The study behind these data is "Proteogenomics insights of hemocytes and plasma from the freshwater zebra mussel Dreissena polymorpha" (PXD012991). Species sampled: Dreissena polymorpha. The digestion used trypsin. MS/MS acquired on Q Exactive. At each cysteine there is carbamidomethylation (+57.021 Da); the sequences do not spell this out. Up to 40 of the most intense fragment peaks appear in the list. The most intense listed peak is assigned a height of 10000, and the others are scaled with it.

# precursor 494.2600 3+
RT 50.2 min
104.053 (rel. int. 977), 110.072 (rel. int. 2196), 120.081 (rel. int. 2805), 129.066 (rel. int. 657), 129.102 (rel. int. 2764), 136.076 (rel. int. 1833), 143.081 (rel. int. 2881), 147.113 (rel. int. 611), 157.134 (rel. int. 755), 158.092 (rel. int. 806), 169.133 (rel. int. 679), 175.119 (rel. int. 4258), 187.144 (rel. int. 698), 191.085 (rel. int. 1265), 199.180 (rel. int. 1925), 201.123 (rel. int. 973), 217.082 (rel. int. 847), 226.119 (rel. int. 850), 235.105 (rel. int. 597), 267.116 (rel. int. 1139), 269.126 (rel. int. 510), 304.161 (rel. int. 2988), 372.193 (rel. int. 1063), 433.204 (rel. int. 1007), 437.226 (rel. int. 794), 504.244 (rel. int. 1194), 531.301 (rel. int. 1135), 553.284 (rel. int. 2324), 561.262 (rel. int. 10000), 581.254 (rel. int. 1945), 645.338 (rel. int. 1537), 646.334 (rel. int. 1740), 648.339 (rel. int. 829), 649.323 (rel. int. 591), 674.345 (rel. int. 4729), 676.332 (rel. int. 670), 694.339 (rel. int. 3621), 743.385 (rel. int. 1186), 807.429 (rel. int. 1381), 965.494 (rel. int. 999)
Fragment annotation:
175.12 y1
304.16 y2
433.20 y3
504.24 y4
561.26 y5
674.35 y6
581.25 b5
694.34 b6
807.43 b7
158.09 y1-NH3
645.34 y11-NH3++
143.08 b3-H2O++
676.33 b6-H2O
129.07 int GA
136.08 imm(Y)
Peptide: SSKYDILLGAEER [confident, 99%]
Calculated mass: 1479.7569 Da
Precursor error: +0.8 ppm
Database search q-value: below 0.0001
Protein match: Staphylococcal nuclease domain-containing protein 1 (DPMN_051193, A0A9D4CJC2)
Neutral mass: 1479.758 Da
Order taken from the database: S1-D5